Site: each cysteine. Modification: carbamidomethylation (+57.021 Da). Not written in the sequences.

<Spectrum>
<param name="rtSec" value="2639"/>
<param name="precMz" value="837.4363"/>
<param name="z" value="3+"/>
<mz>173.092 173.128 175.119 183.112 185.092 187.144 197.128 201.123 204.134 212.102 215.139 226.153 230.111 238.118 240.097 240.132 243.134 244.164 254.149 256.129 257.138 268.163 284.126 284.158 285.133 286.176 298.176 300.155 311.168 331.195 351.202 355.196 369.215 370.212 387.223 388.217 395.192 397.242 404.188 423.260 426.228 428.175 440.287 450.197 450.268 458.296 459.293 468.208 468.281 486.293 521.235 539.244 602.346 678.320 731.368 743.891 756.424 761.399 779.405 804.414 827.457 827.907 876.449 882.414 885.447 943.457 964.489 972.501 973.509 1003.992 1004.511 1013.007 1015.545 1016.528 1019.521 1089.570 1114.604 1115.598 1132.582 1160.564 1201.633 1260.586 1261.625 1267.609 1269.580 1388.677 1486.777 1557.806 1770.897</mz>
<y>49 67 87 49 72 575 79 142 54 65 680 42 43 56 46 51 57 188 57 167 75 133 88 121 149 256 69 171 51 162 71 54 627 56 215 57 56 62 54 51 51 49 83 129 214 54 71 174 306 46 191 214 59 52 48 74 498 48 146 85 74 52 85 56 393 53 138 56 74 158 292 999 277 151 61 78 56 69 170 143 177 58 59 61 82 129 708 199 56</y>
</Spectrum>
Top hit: TLATVPGTPDAPSTSVSTAPAEKSPK, 99%
Mass error: -1.6 ppm; Share of listed intensity explained: 72%; Bonds covered: 16 of 25; Protein: FHA domain-containing protein (DPMN_065973, A0A9D3YWY0); Protein positions: 577-602; Organism: Dreissena polymorpha; Order not fixed by the main ion series: T1-L2, G7-T8, P9-D10, P12-T14, S17-T18, P20-E22, P25-K26
Fragment matches:
1013.007 y21++
1486.777 y15
215.139 b2
369.215 b4-H2O
187.144 a2
756.424 y7
885.447 y18++
468.281 b5-H2O
1004.511 y21-NH3++
1015.545 y10
286.176 b3
387.223 b4
539.244 int PGTPDA
1557.806 y16
244.164 y2
1201.633 y12
468.208 int PGTPD
256.129 int PGT
331.195 y3
1003.992 y21-H2O++
779.405 y16++
201.123 int TV
964.489 y20++
268.163 b3-H2O
284.126 int PDA
876.449 y18-H2O++
197.128 b2-H2O
743.891 y15++
827.457 y8
185.092 int PS
459.293 y4
1115.598 y11 13C
298.176 int TVP
173.128 int TV-CO
254.149 int VPG
238.118 int PGT-H2O
1114.604 y11
458.296 a5
355.196 int TVPG
827.907 y17-H2O++
240.132 int APA
183.112 int TV-H2O
173.092 int AT
486.293 b5
226.153 y2-H2O

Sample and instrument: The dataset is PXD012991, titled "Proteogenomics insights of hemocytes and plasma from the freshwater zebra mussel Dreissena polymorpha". The sample comes from Dreissena polymorpha. The sample was digested using trypsin. Run on Q Exactive.